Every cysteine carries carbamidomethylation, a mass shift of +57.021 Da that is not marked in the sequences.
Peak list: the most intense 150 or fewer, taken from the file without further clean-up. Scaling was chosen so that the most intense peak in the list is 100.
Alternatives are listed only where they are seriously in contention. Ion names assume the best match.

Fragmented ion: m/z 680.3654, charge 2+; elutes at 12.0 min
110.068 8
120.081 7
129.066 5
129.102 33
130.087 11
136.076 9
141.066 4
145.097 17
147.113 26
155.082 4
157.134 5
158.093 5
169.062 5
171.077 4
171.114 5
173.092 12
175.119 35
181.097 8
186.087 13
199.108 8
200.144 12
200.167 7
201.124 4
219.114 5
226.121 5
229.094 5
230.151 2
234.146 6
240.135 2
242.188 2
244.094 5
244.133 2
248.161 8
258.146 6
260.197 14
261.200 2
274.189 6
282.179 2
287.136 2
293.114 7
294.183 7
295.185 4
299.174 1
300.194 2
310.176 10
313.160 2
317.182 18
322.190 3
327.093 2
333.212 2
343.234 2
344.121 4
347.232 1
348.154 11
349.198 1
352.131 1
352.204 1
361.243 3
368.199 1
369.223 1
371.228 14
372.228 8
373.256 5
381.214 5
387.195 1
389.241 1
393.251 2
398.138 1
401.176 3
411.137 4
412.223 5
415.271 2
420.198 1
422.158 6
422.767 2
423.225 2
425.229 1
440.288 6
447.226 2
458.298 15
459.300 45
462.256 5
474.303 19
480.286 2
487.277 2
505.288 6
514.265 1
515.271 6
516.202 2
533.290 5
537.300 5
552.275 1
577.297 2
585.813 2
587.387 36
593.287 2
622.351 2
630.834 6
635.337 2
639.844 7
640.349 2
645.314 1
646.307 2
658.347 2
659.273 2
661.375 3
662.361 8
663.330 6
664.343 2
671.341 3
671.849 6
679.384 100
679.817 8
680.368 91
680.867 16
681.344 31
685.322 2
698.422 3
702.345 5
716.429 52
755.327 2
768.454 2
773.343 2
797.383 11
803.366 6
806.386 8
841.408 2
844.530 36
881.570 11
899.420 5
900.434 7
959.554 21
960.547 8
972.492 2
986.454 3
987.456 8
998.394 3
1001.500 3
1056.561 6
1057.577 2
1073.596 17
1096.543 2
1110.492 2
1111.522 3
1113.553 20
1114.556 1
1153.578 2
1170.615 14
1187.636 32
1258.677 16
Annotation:
mz,ion
145.097,a2
155.082,b2-H2O
158.093,y1-NH3
173.092,b2
175.119,y1
274.189,y2
287.136,b3
300.194,internal-TVV
344.121,internal-NND
371.228,internal-KEL
373.256,y3
401.176,b4
422.767,y7^2+
474.303,y4
480.286,y8^2+
516.202,b5
537.300,y9^2+
585.813,y10-NH3^2+
587.387,y5
671.849,precursor-NH3^2+
680.368,precursor^2+
680.867,precursor^2+ 13C
698.422,y6-H2O
716.429,y6
755.327,b7-H2O
773.343,b7
844.530,y7
959.554,y8
1056.561,y9-NH3
1073.596,y9
1170.615,y10-NH3
1187.636,y10
1258.677,y11
Call: TANNDKELTVVR, 0.99
Matched intensity: 39%
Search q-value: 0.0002
Measured neutral mass: 1358.716 Da

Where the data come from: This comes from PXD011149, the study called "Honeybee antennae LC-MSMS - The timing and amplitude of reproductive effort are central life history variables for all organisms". Organism: Apis mellifera. Cleaved with trypsin. The data come from Q Exactive.